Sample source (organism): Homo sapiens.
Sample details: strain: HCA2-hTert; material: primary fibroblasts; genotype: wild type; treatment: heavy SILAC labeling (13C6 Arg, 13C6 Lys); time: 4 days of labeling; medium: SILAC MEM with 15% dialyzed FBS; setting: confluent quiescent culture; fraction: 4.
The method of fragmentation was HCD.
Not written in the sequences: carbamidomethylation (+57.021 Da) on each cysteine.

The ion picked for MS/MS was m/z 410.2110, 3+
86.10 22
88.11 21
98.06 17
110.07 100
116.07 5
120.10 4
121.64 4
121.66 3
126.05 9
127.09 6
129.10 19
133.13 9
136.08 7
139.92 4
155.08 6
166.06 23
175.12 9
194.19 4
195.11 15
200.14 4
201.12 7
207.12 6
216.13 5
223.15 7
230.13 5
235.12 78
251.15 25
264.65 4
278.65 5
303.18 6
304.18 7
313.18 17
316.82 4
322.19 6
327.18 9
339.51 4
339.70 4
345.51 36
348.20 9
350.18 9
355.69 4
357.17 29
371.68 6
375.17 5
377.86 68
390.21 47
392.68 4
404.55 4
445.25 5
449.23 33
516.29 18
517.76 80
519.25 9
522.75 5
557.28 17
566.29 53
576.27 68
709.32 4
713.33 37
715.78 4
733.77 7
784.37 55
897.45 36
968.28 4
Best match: PPHLAHGESGAR, probability 99%
Mods: none
Elemental formula: C52H81N19O16
Calculated mass: 1227.6109 Da
Error: +0.2 ppm
Share of listed intensity explained: 78%
Cleavages seen: 10 of 11
Protein: Peptidyl-prolyl cis-trans isomerase FKBP10 (FKBP10, Q96AY3)
Position in protein: 457-468
Precursor neutral mass: 1227.611 Da
Peak labels: 86.10 immonium L/I; 110.07 immonium H; 175.12 y1+; 195.11 b2+; 207.12 internal PH-CO; 223.15 internal HL-CO; 235.12 internal PH; 251.15 internal HL; 303.18 y3+; 304.18 a3+; 322.19 internal HLA; 327.18 b6++; 345.51 y10+++; 348.20 internal PHL; 355.69 b7++; 357.17 y7++; 377.86 y11+++; 390.21 y4+; 392.68 y8++; 445.25 b4+; 449.23 y9++; 516.29 b5+; 517.76 y10++; 519.25 y5+; 557.28 y11-H2O++; 566.29 y11++; 576.27 y6+; 713.33 y7+; 784.37 y8+; 897.45 y9+